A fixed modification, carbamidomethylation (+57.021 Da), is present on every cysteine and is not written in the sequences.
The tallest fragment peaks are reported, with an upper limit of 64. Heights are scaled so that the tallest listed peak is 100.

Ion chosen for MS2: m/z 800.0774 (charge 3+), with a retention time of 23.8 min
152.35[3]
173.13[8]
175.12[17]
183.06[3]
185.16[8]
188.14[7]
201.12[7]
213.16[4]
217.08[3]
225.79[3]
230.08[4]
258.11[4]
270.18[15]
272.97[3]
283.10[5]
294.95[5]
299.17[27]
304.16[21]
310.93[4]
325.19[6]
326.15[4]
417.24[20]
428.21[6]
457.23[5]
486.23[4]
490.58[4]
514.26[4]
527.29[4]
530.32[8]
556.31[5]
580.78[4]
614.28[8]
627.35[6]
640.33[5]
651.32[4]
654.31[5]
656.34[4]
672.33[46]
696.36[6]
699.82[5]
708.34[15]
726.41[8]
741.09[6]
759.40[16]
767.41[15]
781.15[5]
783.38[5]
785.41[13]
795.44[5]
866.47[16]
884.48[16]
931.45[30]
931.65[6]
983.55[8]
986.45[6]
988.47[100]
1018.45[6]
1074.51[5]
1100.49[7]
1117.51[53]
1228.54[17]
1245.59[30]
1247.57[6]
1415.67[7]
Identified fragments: 173.13 (internal LS-CO) | 175.12 (y1) | 185.16 (a2) | 201.12 (internal LS) | 213.16 (b2) | 230.08 (internal DN) | 258.11 (internal QE) | 270.18 (internal VK[+42.0106]) | 299.17 (internal K[+42.0106]Q) | 304.16 (y2) | 417.24 (y3) | 486.23 (y9-NH3^2) | 530.32 (y4) | 556.31 (b5) | 614.28 (y11-H2O^2) | 627.35 (b6) | 699.82 (y12-NH3^2) | 708.34 (y12^2) | 759.40 (y6) | 767.41 (b8-H2O) | 785.41 (b8) | 866.47 (b9-H2O) | 884.48 (b9) | 931.45 (y8) | 983.55 (b10) | 988.47 (y9) | 1100.49 (y10-NH3) | 1117.51 (y10) | 1228.54 (y11-NH3) | 1415.67 (y12)
Plausible peptides:
1. VLSQQAASVVK[+42.0106]QEGGDNDLIER - confident
Elemental formula: C100H168N30O38; Monoisotopic mass: 2397.2136 Da; Mass error: -1.3 ppm; Matched intensity: 68%; Observed mass: 2397.210 Da; Residues the ladder does not order: V1-L2, S3-Q5, A7-S8, K11-Q12, G15-D16, N17-D18

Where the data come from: The origin of the sample is Homo sapiens. Protein amino groups acetylated, ubiquitin removed by USP2 catalytic core, freed lysine amines chemically tagged; ubiquitinated peptides isolated by COFRADIC fractionation; LC-MS/MS on Q Exactive. Proteolysis: trypsin. Acquired with HCD fragmentation.